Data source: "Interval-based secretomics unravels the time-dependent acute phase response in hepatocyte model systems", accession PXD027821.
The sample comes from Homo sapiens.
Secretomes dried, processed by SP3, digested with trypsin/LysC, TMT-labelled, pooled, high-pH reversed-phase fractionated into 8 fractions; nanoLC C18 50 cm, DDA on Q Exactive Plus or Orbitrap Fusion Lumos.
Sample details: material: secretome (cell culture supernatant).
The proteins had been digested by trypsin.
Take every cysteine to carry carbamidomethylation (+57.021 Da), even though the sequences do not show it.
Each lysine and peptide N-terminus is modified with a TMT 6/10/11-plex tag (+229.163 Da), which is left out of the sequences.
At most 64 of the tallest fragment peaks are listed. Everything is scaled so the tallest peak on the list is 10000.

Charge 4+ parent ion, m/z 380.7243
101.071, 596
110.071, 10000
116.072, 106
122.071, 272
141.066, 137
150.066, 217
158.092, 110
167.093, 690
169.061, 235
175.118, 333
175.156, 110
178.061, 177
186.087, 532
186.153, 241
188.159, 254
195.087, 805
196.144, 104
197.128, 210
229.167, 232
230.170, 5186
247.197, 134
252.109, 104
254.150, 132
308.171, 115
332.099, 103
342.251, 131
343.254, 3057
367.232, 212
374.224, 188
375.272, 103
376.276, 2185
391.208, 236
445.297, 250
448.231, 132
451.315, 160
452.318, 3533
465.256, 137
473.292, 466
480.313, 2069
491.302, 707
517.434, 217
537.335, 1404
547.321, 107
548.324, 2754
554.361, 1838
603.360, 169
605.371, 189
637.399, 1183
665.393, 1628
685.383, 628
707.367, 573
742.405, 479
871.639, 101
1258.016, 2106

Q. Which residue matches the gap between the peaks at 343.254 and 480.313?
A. Peak-to-peak difference 137.059; matches histidine (H), residue mass 137.059.

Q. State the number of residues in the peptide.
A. 10 residues.

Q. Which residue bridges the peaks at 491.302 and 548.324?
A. The observed gap, 57.022, agrees with the residue mass of glycine (G), 57.021.

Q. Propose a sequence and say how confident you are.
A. LHGQLGHGDK
Chance of being right: 99%

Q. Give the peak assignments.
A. y1 = 376.28; y2 = 491.30; y3 = 548.32; y4 = 685.38; y5 = 742.41; b1 = 343.25; b2 = 480.31; b3 = 537.34; b4 = 665.39; y2-H2O = 473.29; a2 = 452.32; a4 = 637.40; int. GQ-CO = 158.09; int. HG-CO = 167.09; int. GQ = 186.09; int. HG = 195.09; int. GHG = 252.11; int. LGH = 308.17; Q immonium = 101.07; H immonium = 110.07; intact tag = 230.17

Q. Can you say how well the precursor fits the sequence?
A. Calculation gives m/z 380.7241, hence an error of +0.6 ppm.